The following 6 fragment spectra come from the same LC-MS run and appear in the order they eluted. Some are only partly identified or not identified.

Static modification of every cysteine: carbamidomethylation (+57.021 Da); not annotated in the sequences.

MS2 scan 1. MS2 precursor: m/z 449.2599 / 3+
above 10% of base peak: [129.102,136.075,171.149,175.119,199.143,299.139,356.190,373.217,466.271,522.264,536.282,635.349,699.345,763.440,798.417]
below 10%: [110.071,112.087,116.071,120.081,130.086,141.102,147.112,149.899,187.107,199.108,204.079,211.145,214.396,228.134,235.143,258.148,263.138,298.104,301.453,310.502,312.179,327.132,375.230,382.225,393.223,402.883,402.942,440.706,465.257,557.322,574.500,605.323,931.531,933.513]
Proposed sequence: VKADPAKIEAFR picked at isotope +1 (0.99)
Fragment annotation:
| m/z | ion |
|---|---|
| 112.09 | imm(R-NH3) |
| 120.08 | imm(F) |
| 141.10 | b3-H2O++ |
| 175.12 | y1 |
| 199.11 | b4-NH3++ |
| 211.15 | b2-NH3 |
| 373.22 | y6-H2O++ |
| 382.23 | y6++ |
| 393.22 | y3 |
| 466.27 | y8++ |
| 522.26 | y4 |
| 635.35 | y5 |
| 763.44 | y6 |
| 931.53 | y8 |

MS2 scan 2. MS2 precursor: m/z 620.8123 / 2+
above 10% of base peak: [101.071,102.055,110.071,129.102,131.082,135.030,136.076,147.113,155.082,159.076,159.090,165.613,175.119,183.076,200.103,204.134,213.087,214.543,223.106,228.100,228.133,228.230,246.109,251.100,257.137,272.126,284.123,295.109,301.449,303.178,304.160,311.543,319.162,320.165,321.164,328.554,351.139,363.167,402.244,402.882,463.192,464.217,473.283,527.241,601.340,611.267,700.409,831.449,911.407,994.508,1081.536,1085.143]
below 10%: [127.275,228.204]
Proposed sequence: TGSYMVQAVQR picked at isotope +1 (0.99)
Fragment annotation:
| m/z | ion |
|---|---|
| 101.07 | imm(Q) |
| 131.08 | a2 |
| 136.08 | imm(Y) |
| 159.08 | b2 |
| 175.12 | y1 |
| 200.10 | internal QA |
| 223.11 | internal SY-CO |
| 228.10 | b3-H2O |
| 228.13 | internal VQ |
| 246.11 | b3 |
| 251.10 | internal SY |
| 295.11 | internal YM |
| 303.18 | y2 |
| 402.24 | y3 |
| 473.28 | y4 |
| 601.34 | y5 |
| 700.41 | y6 |
| 831.45 | y7 |
| 994.51 | y8 |
| 1081.54 | y9 |

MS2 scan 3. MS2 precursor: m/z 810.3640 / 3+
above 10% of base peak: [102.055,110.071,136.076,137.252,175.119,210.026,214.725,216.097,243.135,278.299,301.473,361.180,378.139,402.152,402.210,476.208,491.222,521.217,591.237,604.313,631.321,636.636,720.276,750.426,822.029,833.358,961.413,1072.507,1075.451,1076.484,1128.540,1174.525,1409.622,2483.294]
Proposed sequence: Q[Deamidated]HELLSQEQCVNQLEDDGER picked at isotope +1 (0.50); alternatively QHELLSQEQCVNQLEDDGER picked at isotope +2 (0.30); alternatively QHELLSQ[Deamidated]EQCVNQLEDDGER picked at isotope +1 (0.05)
The 1 Da shift has two readings: isotope or deamidation.
Fragment annotation, assuming the first:
| m/z | ion |
|---|---|
| 102.06 | a1 |
| 110.07 | imm(H) |
| 175.12 | y1 |
| 216.10 | internal SQ |
| 361.18 | y3 |
| 378.14 | b3-H2O |
| 476.21 | y4 |
| 491.22 | b4-H2O |
| 591.24 | y5 |
| 604.31 | b5-H2O |
| 720.28 | y6 |
| 833.36 | y7 |
| 961.41 | y8 |
| 1075.45 | y9 |
| 1076.48 | b9-H2O |
| 1174.53 | y10 |

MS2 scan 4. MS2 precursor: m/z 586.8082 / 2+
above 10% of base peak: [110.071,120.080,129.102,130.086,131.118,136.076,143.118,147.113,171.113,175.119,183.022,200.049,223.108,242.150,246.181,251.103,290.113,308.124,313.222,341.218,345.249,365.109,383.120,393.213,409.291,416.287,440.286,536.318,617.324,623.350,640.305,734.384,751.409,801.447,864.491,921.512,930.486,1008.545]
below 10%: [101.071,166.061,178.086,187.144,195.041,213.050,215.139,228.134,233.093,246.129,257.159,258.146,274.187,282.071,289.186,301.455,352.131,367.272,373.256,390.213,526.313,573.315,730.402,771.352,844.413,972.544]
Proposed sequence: YSGLQSYVVR picked at isotope +1 (0.99)
Fragment annotation:
| m/z | ion |
|---|---|
| 101.07 | imm(Q) |
| 136.08 | imm(Y) |
| 175.12 | y1 |
| 223.11 | a2 |
| 233.09 | b2-H2O |
| 251.10 | b2 |
| 257.16 | y2-NH3 |
| 258.15 | internal SGL |
| 274.19 | y2 |
| 290.11 | b3-H2O |
| 308.12 | b3 |
| 373.26 | y3 |
| 536.32 | y4 |
| 623.35 | y5 |
| 734.38 | y6-NH3 |
| 751.41 | y6 |
| 864.49 | y7 |
| 921.51 | y8 |
| 1008.55 | y9 |

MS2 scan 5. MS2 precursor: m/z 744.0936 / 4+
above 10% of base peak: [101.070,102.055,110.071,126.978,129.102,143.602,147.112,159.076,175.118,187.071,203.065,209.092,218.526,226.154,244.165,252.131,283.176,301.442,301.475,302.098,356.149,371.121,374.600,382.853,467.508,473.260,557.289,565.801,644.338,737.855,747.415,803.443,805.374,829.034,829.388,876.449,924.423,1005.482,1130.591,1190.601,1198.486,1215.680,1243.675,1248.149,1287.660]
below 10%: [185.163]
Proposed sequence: GEDSVAGSGVEHSASDAEPGKEESWVSIR picked at isotope +1 (0.90)
Fragment annotation:
| m/z | ion |
|---|---|
| 102.06 | imm(E) |
| 110.07 | imm(H) |
| 159.08 | a2 |
| 175.12 | y1 |
| 187.07 | b2 |
| 283.18 | internal PGK |
| 302.10 | b3 |
| 371.12 | b4-H2O |
| 644.34 | y11++ |
| 747.42 | y6 |
| 805.37 | y23+++ |
| 876.45 | y7 |
| 1005.48 | y8 |
| 1190.60 | y10 |
| 1287.66 | y11 |

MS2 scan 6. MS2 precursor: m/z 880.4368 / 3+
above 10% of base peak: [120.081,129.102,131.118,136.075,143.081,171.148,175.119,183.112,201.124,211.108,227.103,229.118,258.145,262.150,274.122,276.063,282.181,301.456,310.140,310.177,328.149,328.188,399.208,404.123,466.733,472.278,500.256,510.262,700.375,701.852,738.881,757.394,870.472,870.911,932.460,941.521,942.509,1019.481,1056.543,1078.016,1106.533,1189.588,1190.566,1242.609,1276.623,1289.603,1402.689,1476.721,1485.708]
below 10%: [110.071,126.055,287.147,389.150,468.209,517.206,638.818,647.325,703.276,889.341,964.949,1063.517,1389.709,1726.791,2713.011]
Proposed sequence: EVVVGPETTSYSLSGLSPSTHYTAR picked at isotope +1 (0.99)
Fragment annotation:
| m/z | ion |
|---|---|
| 110.07 | imm(H) |
| 136.08 | imm(Y) |
| 175.12 | y1 |
| 201.12 | a2 |
| 211.11 | b2-H2O |
| 227.10 | internal PE |
| 229.12 | b2 |
| 258.15 | internal LSG |
| 310.14 | internal PET-H2O |
| 310.18 | b3-H2O |
| 328.15 | internal PET |
| 328.19 | b3 |
| 466.73 | y8++ |
| 510.26 | y4 |
| 638.82 | y12++ |
| 647.33 | y5 |
| 738.88 | y14++ |
| 932.46 | y8 |
| 1019.48 | y9 |
| 1078.02 | y20++ |
| 1106.53 | y21++ |
| 1189.59 | y11 |
| 1276.62 | y12 |
| 1389.71 | y13 |
| 1476.72 | y14 |

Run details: The sample originates from Sus scrofa domesticus. The digestion used trypsin. The spectra come from Q Exactive HF, and fragmentation was by HCD.